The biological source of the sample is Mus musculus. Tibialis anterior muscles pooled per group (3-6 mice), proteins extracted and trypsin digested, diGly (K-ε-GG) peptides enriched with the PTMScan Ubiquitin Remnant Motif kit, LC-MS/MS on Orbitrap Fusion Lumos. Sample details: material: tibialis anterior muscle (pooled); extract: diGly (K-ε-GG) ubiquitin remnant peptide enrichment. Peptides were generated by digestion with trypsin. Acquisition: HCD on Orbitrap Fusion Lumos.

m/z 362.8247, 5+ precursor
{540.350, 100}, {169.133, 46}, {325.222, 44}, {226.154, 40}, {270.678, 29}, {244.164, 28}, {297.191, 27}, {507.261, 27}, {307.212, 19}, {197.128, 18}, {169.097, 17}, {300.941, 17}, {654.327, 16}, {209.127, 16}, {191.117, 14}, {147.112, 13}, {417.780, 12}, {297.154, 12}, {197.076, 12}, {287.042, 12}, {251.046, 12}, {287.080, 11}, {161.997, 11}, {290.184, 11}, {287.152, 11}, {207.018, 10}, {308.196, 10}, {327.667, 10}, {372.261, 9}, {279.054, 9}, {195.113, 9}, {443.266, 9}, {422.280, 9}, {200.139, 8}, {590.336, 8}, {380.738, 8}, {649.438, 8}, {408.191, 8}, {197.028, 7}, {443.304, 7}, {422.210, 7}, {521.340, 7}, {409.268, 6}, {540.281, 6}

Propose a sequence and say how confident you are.
KPVPVKPAQEPVPAKPK (confident)

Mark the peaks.
* 147.112 = y1 +K
* 244.164 = y2 +P
* 372.261 = y3 +K
* 443.304 = y4 +A
* 540.350 = y5 +P
* 270.678 = y5^2
* 226.154 = b2 +KP
* 325.222 = b3 +V
* 422.280 = b4 +P
* 521.340 = b5 +V
* 649.438 = b6 +K
* 409.268 = b8^2 +PA
* 209.127 = b2-NH3
* 307.212 = b3-H2O
* 308.196 = b3-NH3
* 169.097 = int. PA
* 169.133 = int. PV-CO
* 197.128 = int. PV
* 200.139 = int. AK
* 297.154 = int. PAQ
* 297.191 = int. KPA

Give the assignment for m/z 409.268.
Peak m/z 409.268 -> b8^2: the first 8 residues (KPVPVKPA), charge 2+.

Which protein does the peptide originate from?
Titin (Ttn, A2ASS6), residues 10665 to 10681.

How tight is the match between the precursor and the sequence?
Computed m/z 362.8248, giving -0.3 ppm error.

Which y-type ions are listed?
y1, y2, y3, y4 and y5.